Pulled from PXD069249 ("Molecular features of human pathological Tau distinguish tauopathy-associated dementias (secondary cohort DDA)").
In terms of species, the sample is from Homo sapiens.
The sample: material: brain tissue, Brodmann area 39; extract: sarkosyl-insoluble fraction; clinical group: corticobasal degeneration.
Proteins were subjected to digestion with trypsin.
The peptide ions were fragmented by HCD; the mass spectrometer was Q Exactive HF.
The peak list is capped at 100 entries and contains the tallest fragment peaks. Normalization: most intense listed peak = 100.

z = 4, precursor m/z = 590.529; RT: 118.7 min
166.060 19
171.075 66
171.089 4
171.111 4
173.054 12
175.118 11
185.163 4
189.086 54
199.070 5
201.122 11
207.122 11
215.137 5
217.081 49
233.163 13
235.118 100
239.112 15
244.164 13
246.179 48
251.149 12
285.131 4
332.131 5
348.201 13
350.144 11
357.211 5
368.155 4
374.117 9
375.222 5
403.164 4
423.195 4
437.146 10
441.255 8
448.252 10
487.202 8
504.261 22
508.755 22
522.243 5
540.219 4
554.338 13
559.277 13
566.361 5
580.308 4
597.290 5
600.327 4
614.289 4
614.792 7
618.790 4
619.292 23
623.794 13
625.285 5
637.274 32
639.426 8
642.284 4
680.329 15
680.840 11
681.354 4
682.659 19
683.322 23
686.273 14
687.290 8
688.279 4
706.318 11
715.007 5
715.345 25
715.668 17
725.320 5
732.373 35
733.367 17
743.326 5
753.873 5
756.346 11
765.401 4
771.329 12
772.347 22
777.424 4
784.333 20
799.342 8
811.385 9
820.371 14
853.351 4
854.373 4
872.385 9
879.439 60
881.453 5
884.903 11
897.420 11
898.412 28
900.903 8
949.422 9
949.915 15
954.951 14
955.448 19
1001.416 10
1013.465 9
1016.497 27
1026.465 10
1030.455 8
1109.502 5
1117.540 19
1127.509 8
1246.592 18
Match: TDPHLC[+71.0371]DFLETHFLDEEVK
How sure: 99%
Other possibilities: none in contention
Molecular formula: C105H155N25O35S
Calculated mass: 2358.0838 Da
Intensity explained: 48%
Bonds covered: 16 of 18
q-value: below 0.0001
Species: Homo sapiens
Precursor neutral mass: 2358.087 Da
Order not shown by the fragments: T1-D2, V18-K19
Ion assignments:
a2 189.086
b2-18 199.070
b2 217.081
y2 246.179
internal PHL 348.201
internal DPH 350.144
y3-18 357.211
internal ETH 368.155
internal DEE 374.117
y3 375.222
internal LC[+71.0371]D 403.164
internal C[+71.0371]DF 437.146
internal LDEE 487.202
y4 504.261
y8^2 508.755
internal PHLC[+71.0371] 522.243
internal HLC[+71.0371]D 540.219
y9^2 559.277
y10-18^2 614.792
y5 619.292
y10^2 623.794
internal PHLC[+71.0371]D 637.274
y11^2 680.329
y16^3 682.659
y17^3 715.007
y6-17 715.345
y6 732.373
y12^2 753.873
y13^2 811.385
b7 853.351
y7 879.439
y14^2 898.412
y15^2 954.951
y15^2+i 955.448
y8 1016.497
y9 1117.540
y10 1246.592